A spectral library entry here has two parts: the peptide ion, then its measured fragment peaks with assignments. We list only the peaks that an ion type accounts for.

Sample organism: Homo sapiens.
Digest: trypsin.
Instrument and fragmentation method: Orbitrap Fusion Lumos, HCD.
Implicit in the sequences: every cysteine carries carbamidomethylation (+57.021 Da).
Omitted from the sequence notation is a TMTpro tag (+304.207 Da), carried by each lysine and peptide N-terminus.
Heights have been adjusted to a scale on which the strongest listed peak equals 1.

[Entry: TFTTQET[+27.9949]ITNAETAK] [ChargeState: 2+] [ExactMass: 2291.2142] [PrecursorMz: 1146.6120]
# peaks
x=305.21 y=0.18 "cleaved tag"
x=406.26 y=0.46 "b1"
x=451.32 y=1.00 "y1"
x=522.36 y=0.57 "y2"
x=553.33 y=0.20 "b2"
x=623.40 y=0.48 "y3"
x=654.38 y=0.41 "b3"
x=752.45 y=0.31 "y4"
x=755.43 y=0.34 "b4"
x=823.49 y=0.42 "y5"
x=937.52 y=0.29 "y6"
x=1012.53 y=0.35 "b6"
x=1038.58 y=0.32 "y7"
x=1141.57 y=0.42 "b7"
x=1254.65 y=0.41 "b8"
x=1355.70 y=0.25 "b9"
x=1409.75 y=0.28 "y10"
x=1540.78 y=0.37 "b11"
Certainty: fairly confident

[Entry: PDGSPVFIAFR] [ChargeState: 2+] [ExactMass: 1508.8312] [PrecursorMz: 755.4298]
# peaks
x=120.08 y=0.10 "imm F"
x=175.12 y=0.22 "y1"
x=305.16 y=0.08 "y2-NH3"
x=305.21 y=0.12 "cleaved tag"
x=393.22 y=0.05 "y3"
x=517.29 y=0.20 "b2"
x=643.34 y=0.06 "b4-H2O"
x=661.35 y=0.14 "b4"
x=849.50 y=0.15 "y7"
x=857.47 y=0.17 "b6"
x=936.53 y=0.04 "y8"
x=993.55 y=1.00 "y9"
x=1004.54 y=0.16 "b7"
x=1108.58 y=0.05 "y10"
x=1117.62 y=0.05 "b8"
x=1188.66 y=0.05 "b9"
x=1335.72 y=0.13 "b10"
x=1336.71 y=0.14 "b10 13C"
x=1337.71 y=0.17 "b10 13C2"
Certainty: fairly confident